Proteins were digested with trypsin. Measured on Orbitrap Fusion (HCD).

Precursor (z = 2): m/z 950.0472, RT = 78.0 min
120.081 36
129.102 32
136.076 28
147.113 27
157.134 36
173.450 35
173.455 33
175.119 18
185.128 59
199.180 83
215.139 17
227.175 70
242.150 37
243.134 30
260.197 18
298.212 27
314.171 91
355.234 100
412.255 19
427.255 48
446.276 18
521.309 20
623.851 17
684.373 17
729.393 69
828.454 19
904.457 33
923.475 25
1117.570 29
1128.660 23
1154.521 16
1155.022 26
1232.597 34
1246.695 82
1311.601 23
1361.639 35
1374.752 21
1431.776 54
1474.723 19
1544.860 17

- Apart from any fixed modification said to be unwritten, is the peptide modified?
  Yes, it carries carbamidomethylation on H11.

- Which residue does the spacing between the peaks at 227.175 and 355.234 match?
  The separation is 128.059, consistent with glutamine (Q) at residue mass 128.059.

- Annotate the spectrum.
  * 129.102 = y1-H2O+
* 147.113 = y1+
* 199.180 = a2+
* 227.175 = b2+
* 242.150 = internal-IQ
* 260.197 = y2+
* 355.234 = b3+
* 412.255 = internal-IQLG
* 446.276 = y3+
* 623.851 = y10++
* 729.393 = y6+
* 828.454 = y15-NH3++
* 923.475 = y7+
* 1246.695 = y10+
* 1374.752 = y12+
* 1431.776 = y13+
* 1544.860 = y14+

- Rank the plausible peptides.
  IIQLGGAPLLH[+57.0215]PADWLK
Posterior probability: 90%
Alternatives: none found

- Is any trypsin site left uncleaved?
  None were missed.

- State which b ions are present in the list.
  b2 and b3.

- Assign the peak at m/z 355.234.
  Identity of m/z 355.234: b3+ - the first 3 residues (IIQ), charge 1+.